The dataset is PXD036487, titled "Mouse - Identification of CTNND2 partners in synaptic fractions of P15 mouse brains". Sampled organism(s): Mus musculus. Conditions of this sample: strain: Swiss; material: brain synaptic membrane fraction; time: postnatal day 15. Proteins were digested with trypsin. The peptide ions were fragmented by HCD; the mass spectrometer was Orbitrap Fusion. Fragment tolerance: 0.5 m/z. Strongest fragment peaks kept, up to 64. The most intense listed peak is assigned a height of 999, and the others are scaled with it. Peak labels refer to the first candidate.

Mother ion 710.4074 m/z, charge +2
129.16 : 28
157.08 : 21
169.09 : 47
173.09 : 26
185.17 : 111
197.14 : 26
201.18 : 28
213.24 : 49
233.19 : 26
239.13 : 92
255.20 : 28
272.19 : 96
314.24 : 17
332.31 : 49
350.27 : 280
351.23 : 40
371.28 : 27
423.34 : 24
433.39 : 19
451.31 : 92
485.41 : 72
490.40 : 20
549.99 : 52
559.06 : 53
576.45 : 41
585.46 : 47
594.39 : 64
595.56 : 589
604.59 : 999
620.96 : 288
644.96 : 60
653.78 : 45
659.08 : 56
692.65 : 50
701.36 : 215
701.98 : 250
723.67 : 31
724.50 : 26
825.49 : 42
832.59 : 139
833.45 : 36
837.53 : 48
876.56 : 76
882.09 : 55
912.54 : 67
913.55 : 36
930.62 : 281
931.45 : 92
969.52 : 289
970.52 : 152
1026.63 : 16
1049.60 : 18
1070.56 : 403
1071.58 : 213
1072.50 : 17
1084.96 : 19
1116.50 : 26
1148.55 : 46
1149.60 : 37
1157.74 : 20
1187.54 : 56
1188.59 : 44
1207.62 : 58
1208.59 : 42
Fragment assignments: {"272.19": "y2", "371.28": "y3", "825.49": "y7", "912.54": "y8", "969.52": "y9", "1070.56": "y10", "1207.62": "y11", "604.59": "y11++", "213.24": "b2", "350.27": "b3", "451.31": "b4", "1049.60": "b10", "1148.55": "b11", "157.08": "y1-H2O", "255.20": "y2-NH3", "332.31": "b3-H2O", "185.17": "a2", "423.34": "a4", "595.56": "y11-H2O++ or b6", "701.36": "prec-H2O++", "351.23": "b3 13C", "913.55": "y8 13C", "970.52": "y9 13C", "1071.58": "y10 13C", "1149.60": "b11 13C", "1208.59": "y11 13C"}
Peptide: LVHTGSLNINVPR (confident, 99%)
Modifications: none | Molecular formula: C62H106N20O18 | Error: +0.6 ppm | Explained intensity: 63% | Bonds covered: 7 of 12 | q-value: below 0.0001 | Protein's organism: Mus musculus | Residues whose order the peaks leave open: L1-V2, L7-N10, P12-R13